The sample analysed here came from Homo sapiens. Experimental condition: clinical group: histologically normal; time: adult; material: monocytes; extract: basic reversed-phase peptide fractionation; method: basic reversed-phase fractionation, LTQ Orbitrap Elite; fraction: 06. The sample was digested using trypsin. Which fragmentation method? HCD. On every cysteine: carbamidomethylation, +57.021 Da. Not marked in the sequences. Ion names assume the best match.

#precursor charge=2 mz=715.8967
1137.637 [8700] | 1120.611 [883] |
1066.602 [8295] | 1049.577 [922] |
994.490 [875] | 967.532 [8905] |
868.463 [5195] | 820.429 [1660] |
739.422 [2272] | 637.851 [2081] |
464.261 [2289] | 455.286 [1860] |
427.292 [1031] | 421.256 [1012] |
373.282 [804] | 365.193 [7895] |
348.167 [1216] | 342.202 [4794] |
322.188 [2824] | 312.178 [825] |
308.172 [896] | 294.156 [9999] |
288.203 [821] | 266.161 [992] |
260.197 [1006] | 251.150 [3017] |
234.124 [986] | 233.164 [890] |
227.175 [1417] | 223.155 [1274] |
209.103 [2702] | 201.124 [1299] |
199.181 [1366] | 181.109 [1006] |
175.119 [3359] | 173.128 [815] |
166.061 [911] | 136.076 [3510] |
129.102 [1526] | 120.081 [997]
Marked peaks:
175.119	y1 +R
312.178	y2 +H
739.422	y6
868.463	y7 +E
967.532	y8 +V
1066.602	y9 +V
1137.637	y10 +A
637.851	y11^2 +H
294.156	b2 +(carb)-LH
365.193	b3 +A
464.261	b4 +V
1049.577	y9-17
1120.611	y10-17
129.102	a1
266.161	a2
181.109	internal HA-28
209.103	internal HA
308.172	internal HAV
Sequence: (carb)-LHAVVETLVNHR 99%
Monoisotopic mass: 1429.7790 Da
Intensity explained: 67%
Protein match: Sorting nexin-1 (SNX1, Q13596)
Taxon: Homo sapiens
Observed mass: 1429.779 Da
Residues the ladder does not order: T7-N10